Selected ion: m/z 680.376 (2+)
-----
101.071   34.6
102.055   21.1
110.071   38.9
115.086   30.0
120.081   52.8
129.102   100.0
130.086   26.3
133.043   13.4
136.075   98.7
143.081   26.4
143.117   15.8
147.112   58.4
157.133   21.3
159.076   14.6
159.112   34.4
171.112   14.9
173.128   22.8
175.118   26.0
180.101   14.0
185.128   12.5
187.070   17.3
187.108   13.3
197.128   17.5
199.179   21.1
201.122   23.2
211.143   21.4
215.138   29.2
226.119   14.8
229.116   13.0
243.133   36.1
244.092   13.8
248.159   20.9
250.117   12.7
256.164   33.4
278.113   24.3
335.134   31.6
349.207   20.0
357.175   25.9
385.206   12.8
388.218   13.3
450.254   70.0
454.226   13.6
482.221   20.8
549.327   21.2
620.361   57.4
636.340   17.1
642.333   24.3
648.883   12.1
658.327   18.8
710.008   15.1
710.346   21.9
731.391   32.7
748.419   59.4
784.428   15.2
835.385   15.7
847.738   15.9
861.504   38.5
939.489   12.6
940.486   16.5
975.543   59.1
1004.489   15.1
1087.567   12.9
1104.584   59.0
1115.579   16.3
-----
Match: AAIENLQAVTTTK
Probability: 0.99
Lower-ranked matches: none in contention
Modifications: none; Theoretical neutral mass: 1358.7405 Da; Bond coverage: 11 of 12
Fragment assignments: 101.071: immonium Q | 102.055: immonium E | 115.086: a2 | 129.102: y1-H2O | 130.086: y1-NH3 | 143.081: b2 | 147.112: y1 | 248.159: y2 | 256.164: b3 | 349.207: y3 | 357.175: int(IEN) | 385.206: b4 | 450.254: y4 | 482.221: b5-NH3 | 549.327: y5 | 620.361: y6 | 636.340: y12-NH3 2+ | 731.391: y7-NH3 | 748.419: y7 | 861.504: y8 | 975.543: y9 | 1087.567: y10-NH3 | 1104.584: y10

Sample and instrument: Calculus (<10 mg) decalcified with EDTA (Tryps-IN protocol); EDTA supernatant and washed pellet fractions digested with trypsin and Lys-C, C18 StageTip cleanup; LC-MS/MS on Orbitrap Q Exactive Plus. The sample was digested using trypsin. The spectra come from Q Exactive Plus, and fragmentation was by HCD.